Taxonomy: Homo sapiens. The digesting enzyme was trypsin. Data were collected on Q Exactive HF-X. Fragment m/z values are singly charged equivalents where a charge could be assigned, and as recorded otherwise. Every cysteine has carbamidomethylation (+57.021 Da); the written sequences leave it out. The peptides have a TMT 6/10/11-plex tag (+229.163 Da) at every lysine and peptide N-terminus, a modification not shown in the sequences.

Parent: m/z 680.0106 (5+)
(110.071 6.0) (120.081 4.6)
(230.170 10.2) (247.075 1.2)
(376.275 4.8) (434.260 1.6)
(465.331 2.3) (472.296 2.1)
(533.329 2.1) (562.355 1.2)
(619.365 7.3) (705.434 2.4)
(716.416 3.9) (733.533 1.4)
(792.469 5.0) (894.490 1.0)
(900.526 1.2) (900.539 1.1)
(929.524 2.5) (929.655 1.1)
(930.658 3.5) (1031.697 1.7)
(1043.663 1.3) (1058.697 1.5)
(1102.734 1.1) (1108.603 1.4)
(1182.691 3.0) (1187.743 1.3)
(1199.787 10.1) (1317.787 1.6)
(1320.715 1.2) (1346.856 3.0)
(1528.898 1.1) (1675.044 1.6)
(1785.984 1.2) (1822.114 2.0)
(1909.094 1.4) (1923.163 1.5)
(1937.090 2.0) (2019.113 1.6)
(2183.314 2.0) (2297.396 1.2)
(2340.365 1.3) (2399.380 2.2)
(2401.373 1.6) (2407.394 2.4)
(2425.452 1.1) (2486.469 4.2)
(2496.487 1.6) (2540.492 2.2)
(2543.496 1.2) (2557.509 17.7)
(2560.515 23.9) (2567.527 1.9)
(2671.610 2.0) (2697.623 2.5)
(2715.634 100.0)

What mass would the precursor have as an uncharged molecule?
Multiplying (m/z − 1.00728) by 5 gives a neutral mass of 3395.017 Da.

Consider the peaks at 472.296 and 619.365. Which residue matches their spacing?
The gap equals 147.069 and corresponds to phenylalanine (F), which has a residue mass of 147.068.

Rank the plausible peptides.
ELFPIAAQVDKEHLFPAAQVKK - confident, 99%

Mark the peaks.
110.07 is immonium H; 120.08 is immonium F; 230.17 is whole tag; 376.28 is y1; 472.30 is b2; 619.37 is b3; 716.42 is b4; 733.53 is y2; 900.53 is b12 2+; 900.54 is b6; 1031.70 is y5; 1102.73 is y6; 1199.79 is y7; 1346.86 is y8; 1909.09 is a13; 1937.09 is b13; 2297.40 is y14; 2425.45 is y15; 2496.49 is y16; 2567.53 is y17

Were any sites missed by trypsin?
The sequence shows 2: after K11 and K21.

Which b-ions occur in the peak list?
b2, b3, b4, b6, b12 and b13.

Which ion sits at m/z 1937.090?
m/z: 1937.090 | Ion: b13 | Description: the first 13 residues (ELFPIAAQVDKEH), charge 1+

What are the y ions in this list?
y1, y2, y5, y6, y7, y8, y14, y15, y16 and y17.